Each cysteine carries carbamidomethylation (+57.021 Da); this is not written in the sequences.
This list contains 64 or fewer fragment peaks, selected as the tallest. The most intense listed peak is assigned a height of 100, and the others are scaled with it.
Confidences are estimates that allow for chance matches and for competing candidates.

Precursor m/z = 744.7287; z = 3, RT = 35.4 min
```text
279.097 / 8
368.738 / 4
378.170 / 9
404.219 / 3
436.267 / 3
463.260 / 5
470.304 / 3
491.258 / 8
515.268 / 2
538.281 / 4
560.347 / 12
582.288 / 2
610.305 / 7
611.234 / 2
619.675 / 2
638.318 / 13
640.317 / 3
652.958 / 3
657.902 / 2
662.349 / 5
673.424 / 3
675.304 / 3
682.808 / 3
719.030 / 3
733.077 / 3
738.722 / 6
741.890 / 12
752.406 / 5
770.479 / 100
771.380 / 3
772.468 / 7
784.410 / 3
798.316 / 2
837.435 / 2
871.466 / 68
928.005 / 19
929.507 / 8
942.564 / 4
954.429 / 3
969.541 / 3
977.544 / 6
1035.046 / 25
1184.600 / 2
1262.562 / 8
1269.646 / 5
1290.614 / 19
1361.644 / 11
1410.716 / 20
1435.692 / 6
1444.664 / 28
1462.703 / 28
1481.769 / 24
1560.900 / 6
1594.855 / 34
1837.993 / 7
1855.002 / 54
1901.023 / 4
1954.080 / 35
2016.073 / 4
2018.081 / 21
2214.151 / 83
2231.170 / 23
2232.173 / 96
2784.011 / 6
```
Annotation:
279.097 b2+
378.170 b3+
436.267 y9++
463.260 a4+
491.258 b4+
560.347 y6+
638.318 b5+
662.349 y13++
673.424 y7+
738.722 precursor-H2O+++
770.479 y8+
771.380 b14-H2O++
871.466 y17++
928.005 y18++
942.564 y10+
977.544 y19++
1035.046 y20++
1290.614 b11+
1361.644 b12+
1410.716 y14+
1444.664 b13-H2O+
1462.703 b13+
1481.769 y15+
1594.855 y16+
1837.993 y18-NH3+
1855.002 y18+
1954.080 y19+
2232.173 precursor+
Sequence: YDVLFLASHDEATPIGLVGSK
P(correct): 99%
Alternatives: -
Formula: C102H158N24O32; Calculated monoisotopic mass: 2231.1474 Da; Bond coverage: 13 of 20; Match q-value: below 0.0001; Precursor neutral mass: 2231.164 Da; Residues the ladder does not order: H9-E11, G16-K21

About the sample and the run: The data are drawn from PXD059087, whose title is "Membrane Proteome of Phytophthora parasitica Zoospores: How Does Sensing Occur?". organism=Phytophthora nicotianae. Sample details: material: zoospore flagella membrane fraction; time: zoospore stage; medium: V8 liquid medium, then 2% water agar for 7 days, zoospores released in water; extract: membrane-enriched (Mem-PER), SDS-PAGE gel band in-gel tryptic digest. Digestion: trypsin. Note that the instrument was timsTOF Pro.